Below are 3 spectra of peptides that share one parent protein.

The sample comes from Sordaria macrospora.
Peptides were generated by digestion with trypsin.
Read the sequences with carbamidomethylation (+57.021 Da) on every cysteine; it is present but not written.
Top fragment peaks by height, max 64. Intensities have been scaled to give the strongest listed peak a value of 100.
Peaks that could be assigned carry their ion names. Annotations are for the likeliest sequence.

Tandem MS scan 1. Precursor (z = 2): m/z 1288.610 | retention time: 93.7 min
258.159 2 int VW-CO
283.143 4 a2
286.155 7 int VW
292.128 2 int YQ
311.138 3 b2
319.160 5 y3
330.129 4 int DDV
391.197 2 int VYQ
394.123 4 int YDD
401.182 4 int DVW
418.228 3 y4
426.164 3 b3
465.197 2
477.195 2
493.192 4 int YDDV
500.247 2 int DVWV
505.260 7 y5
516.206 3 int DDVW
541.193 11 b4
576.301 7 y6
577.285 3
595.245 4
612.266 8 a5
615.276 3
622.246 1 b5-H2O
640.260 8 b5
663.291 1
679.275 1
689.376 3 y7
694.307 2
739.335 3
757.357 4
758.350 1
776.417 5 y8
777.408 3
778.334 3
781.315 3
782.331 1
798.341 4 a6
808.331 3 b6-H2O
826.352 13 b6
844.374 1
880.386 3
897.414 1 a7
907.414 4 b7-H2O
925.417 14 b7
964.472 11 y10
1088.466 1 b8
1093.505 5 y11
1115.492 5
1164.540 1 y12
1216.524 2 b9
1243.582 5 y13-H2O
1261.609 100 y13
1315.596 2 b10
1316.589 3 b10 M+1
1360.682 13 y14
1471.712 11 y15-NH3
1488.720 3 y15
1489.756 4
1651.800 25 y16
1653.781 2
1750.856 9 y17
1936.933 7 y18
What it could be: {"FYDDVWVYQVPAEGMSLASVGDK": "99%"}

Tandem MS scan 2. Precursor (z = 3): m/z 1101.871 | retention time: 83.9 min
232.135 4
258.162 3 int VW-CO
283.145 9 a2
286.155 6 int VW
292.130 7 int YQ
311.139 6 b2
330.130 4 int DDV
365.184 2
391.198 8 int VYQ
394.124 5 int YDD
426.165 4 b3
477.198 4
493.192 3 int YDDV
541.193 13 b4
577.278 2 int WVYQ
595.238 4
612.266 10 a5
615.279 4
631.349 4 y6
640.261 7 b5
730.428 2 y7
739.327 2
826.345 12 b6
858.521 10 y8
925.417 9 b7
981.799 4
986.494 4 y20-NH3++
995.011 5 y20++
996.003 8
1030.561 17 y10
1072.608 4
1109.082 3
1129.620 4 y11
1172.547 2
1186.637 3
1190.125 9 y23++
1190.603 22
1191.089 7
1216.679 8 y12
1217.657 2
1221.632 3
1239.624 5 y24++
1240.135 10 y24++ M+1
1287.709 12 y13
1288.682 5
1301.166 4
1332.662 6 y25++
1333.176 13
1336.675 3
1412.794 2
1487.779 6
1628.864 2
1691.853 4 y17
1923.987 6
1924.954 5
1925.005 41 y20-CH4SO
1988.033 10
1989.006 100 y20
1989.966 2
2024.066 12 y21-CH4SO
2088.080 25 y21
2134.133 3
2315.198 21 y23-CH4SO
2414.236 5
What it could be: {"FYDDVWVYQVPAEGM[Oxidation]SLASVGDKVNSVVGR": "99%"}

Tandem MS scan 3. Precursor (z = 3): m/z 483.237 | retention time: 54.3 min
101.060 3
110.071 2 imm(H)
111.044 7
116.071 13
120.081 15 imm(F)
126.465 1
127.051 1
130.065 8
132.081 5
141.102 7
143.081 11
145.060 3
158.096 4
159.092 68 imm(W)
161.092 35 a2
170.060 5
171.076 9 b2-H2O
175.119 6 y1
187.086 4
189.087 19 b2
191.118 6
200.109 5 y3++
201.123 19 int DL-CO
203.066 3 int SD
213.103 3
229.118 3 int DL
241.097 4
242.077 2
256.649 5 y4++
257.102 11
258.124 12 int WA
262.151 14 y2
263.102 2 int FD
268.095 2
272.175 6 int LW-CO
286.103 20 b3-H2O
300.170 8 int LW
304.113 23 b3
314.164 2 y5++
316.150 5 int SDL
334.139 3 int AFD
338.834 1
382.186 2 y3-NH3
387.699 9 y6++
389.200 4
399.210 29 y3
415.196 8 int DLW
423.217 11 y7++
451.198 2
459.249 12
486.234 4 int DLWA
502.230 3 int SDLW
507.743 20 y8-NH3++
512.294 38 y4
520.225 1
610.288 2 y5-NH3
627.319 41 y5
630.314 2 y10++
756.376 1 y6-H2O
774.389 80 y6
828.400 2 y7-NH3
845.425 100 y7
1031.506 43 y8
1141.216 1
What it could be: {"TSDLWAFDIHSR": "99%"}

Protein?
Uncharacterized protein (SMACR_03236, A0A8S9A1E8).

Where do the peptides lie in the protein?
TSDLWAFDIHSR (292-303), FYDDVWVYQVPAEGMSLASVGDK (446-468), FYDDVWVYQVPAEGMSLASVGDKVNSVVGR (446-475).

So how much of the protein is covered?
The sequence coverage is 42 of 542 residues, equal to 8%.